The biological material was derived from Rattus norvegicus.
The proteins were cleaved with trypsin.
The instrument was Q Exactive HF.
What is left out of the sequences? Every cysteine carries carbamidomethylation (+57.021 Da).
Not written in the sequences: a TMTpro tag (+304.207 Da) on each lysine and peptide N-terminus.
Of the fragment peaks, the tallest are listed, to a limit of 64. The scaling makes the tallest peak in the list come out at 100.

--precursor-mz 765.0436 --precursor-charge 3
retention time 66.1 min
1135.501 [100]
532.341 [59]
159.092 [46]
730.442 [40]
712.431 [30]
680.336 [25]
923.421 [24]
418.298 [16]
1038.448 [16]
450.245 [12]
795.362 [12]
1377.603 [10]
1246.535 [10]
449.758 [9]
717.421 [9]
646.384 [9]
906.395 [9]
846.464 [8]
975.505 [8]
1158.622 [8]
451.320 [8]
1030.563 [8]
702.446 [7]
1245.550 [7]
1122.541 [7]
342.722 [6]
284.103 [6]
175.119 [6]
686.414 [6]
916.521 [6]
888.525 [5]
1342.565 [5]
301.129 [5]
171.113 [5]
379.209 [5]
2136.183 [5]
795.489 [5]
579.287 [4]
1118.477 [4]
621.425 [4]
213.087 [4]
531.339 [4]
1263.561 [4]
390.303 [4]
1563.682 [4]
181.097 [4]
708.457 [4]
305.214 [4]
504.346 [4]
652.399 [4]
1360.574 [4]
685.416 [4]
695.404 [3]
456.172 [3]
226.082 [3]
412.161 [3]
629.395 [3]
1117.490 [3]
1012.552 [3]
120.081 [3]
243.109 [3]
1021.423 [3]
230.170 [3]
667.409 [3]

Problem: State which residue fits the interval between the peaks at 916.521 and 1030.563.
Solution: The gap is 114.042, which matches asparagine (N), residue mass 114.043.

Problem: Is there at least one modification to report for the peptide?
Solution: No, there is none to report.

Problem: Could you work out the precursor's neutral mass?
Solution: 2292.109 Da, from (m/z − 1.00728) × 3.

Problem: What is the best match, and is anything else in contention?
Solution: LNPTWNQPDQDTEAGFR, 0.99

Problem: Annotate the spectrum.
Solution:
y1: 175.119
y3: 379.209
y4: 450.245
y5: 579.287
y6: 680.336
y7: 795.362
y8: 923.421
y9: 1038.448
y10: 1135.501
y11: 1263.561
y12: 1377.603
y13: 1563.682
b1: 418.298
b2: 532.341
b3: 629.395
b4: 730.442
b5: 916.521
b6: 1030.563
b7: 1158.622
y8-NH3: 906.395
y9-NH3: 1021.423
y10-H2O: 1117.490
y10-NH3: 1118.477
y11-H2O: 1245.550
y11-NH3: 1246.535
y12-NH3: 1360.574
b4-H2O: 712.431
b6-H2O: 1012.552
a1: 390.303
a2: 504.346
a4: 702.446
a5: 888.525
internal PD: 213.087
internal NQ: 243.109
internal WN: 301.129
internal PDQD: 456.172
imm. F: 120.081
imm. W: 159.092
cleaved tag: 305.214
Probable co-eluting peptide: NVQAEEM(+15.99)VEFSSGLK, 3+, precursor 764.74. Ions: y1 451.320, y3 621.425, b3 646.384, y4 708.457, b4 717.421, y5 795.489, b5 846.464, b6 975.505, b7 1122.541